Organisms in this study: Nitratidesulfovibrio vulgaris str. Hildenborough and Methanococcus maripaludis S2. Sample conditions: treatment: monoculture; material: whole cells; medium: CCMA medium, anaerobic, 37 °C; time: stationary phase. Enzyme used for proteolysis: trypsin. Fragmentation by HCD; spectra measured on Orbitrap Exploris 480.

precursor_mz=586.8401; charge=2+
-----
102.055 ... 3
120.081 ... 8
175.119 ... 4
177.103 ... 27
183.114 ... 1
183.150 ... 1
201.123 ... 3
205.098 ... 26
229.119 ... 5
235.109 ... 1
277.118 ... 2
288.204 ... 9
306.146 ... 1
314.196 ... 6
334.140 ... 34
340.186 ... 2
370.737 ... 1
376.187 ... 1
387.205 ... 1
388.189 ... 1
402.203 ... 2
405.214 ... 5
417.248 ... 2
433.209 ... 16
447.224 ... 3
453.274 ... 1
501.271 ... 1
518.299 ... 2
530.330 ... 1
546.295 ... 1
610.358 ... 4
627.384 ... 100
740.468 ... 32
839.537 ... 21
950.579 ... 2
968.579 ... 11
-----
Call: GFEVIPIEIR, probability 99%
Modified residues: none | Elemental formula: C55H89N13O15 | Calculated monoisotopic mass: 1171.6601 Da | Mass error: +4.7 ppm | Explained intensity: 96% | Bond coverage: 8 of 9 | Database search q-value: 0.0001 | Protein: Aspartate--tRNA(Asp/Asn) ligase (aspS, Q6LWU0) | Location: 93-102 | Precursor neutral mass: 1171.666 Da | Residues whose order the peaks leave open: G1-F2
Peak annotations:
mz,ion
102.055,E immonium
120.081,F immonium
175.119,y1
177.103,a2
201.123,EV-CO internal
205.098,b2
229.119,EV internal
277.118,FE internal
288.204,y2
306.146,a3
314.196,y5^2
334.140,b3
340.186,PIE internal
370.737,y6^2
376.187,FEV internal
405.214,a4
417.248,y3
433.209,b4
453.274,IPIE internal
518.299,a5
530.330,y4
546.295,b5
610.358,y5-NH3
627.384,y5
740.468,y6
839.537,y7
968.579,y8